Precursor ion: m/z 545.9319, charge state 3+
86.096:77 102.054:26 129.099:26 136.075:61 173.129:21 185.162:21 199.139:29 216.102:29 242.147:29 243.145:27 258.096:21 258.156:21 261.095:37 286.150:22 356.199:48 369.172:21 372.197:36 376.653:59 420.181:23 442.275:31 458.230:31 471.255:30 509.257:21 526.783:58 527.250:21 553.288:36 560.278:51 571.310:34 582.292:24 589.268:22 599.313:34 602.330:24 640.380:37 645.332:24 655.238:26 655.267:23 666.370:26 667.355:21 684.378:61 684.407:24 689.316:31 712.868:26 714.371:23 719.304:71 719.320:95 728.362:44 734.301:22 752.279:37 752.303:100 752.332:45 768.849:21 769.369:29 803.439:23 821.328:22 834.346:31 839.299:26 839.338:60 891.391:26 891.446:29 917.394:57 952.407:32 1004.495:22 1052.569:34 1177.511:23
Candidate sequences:
- SQLELLISPTC[+57.0215]SC[+57.0215]K [99%]
PTMs: carbamidomethylation on C11 and carbamidomethylation on C13 | Formula: C68H118N18O24S2 | Mass error: -16.4 ppm | Explained intensity: 27% | Backbone bonds with an ion: 7 of 13 | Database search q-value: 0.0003 | Protein match: Sister chromatid cohesion protein PDS5 homolog A (PDS5A, Q29RF7) | Residues: 571-584 | Neutral mass: 1634.774 Da
Peak identities:
m/z 86.10: immonium L/I
m/z 216.10: b2
m/z 376.65: y6^2
m/z 420.18: y7^2
m/z 458.23: b4
m/z 553.29: b5-18
m/z 571.31: b5
m/z 655.27: y5
m/z 666.37: b6-18
m/z 667.36: b6-17
m/z 734.30: y6-18
m/z 752.30: y6
m/z 821.33: y7-18
m/z 839.34: y7
m/z 952.41: y8

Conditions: Origin (species): Homo sapiens. Sample details: strain: 201B7 induced pluripotent stem cell line (passage 32); material: cell lysate tryptic digest. The protease used was trypsin. The spectra were recorded on TripleTOF 5600.